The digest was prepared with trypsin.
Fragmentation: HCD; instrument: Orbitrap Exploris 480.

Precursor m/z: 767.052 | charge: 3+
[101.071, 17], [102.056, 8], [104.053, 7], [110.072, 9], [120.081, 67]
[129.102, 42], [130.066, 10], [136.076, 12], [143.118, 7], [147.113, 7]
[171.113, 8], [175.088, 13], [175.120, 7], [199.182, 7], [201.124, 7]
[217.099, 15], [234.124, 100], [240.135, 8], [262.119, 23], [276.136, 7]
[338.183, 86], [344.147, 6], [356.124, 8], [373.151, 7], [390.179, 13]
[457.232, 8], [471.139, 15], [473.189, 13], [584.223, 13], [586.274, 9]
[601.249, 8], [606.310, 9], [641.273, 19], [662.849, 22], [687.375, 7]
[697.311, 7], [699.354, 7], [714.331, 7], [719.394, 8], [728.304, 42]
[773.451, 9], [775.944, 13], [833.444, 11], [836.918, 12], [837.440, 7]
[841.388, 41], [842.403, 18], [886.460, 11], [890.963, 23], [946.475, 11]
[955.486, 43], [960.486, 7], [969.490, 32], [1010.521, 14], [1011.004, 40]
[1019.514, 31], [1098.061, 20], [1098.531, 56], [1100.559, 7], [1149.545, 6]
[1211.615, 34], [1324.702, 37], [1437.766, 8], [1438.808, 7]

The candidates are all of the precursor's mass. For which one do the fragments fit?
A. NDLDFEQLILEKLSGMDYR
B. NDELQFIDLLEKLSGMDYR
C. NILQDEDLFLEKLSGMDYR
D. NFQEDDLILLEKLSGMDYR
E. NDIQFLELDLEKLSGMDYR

Answer: D
Series b and y, matched ions: 13 for A, 11 for B, 9 for C, 20 for D and 9 for E.

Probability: 99%
Annotated peaks:
imm Q: 101.071
imm E: 102.056
imm M: 104.053
imm F: 120.081
imm Y: 136.076
y1: 175.120
int. LS: 201.124
a2: 234.124
b2: 262.119
int. FQ: 276.136
y2: 338.183
int. DDL: 344.147
b3-NH3: 373.151
b3: 390.179
int. DDLI: 457.232
int. EDDL: 473.189
y10++: 606.310
y5: 641.273
y11++: 662.849
y12++: 719.394
y6: 728.304
y13++: 775.944
y14++: 833.444
y7: 841.388
y15++: 890.963
y16-H2O++: 946.475
y16++: 955.486
y8: 969.490
y17-H2O++: 1010.521
y17-NH3++: 1011.004
y17++: 1019.514
y9: 1098.531
y10: 1211.615
y11: 1324.702
y12: 1437.766